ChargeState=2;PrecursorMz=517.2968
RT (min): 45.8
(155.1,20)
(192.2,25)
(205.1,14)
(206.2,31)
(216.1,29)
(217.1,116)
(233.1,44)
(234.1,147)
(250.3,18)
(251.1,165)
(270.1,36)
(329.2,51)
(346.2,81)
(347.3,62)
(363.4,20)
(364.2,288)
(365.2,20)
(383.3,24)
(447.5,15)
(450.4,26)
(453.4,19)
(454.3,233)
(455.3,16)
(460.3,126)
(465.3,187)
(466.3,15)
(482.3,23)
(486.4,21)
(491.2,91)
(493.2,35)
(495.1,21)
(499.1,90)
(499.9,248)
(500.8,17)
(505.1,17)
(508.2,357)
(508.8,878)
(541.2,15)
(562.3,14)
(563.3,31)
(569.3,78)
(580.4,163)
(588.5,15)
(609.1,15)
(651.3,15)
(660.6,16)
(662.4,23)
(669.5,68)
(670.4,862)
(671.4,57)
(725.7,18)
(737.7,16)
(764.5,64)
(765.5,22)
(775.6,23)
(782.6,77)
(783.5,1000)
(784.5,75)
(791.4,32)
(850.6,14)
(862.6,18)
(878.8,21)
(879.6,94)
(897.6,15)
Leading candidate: NK(+8.01)ITDAIDK(+8.01) (0.99)
Chemical formula: C31[13C]12H76N8[15N]4O16 | Cleavages seen: 8 of 8 | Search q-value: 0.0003 | Source protein: UPF0337 protein SAV1625 (SAV1625, Q99TM4) | Protein positions: 49-57 | Species: Staphylococcus aureus | Precursor neutral mass: 1032.579 Da
Fragment ions: 155.1: y(1) | 233.1: b(2)-H2O | 234.1: b(2)-NH3 | 251.1: b(2) | 270.1: y(2) | 346.2: b(3)-H2O | 364.2: b(3) | 383.3: y(3) | 454.3: y(4) | 455.3: y(4) M+1 | 460.3: y(8)++ | 465.3: b(4) | 466.3: b(4) M+1 | 508.2: parent-H2O++ | 563.3: b(5)-NH3 | 569.3: y(5) | 580.4: b(5) | 651.3: b(6) | 670.4: y(6) | 671.4: y(6) M+1 | 764.5: b(7) | 783.5: y(7) | 784.5: y(7) M+1 | 879.6: b(8)

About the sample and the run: Biological source: Staphylococcus aureus subsp. aureus str. Newman. Digested with trypsin. The fragmentation method was CID. Fragment masses are of low resolution, good to about 0.5 m/z.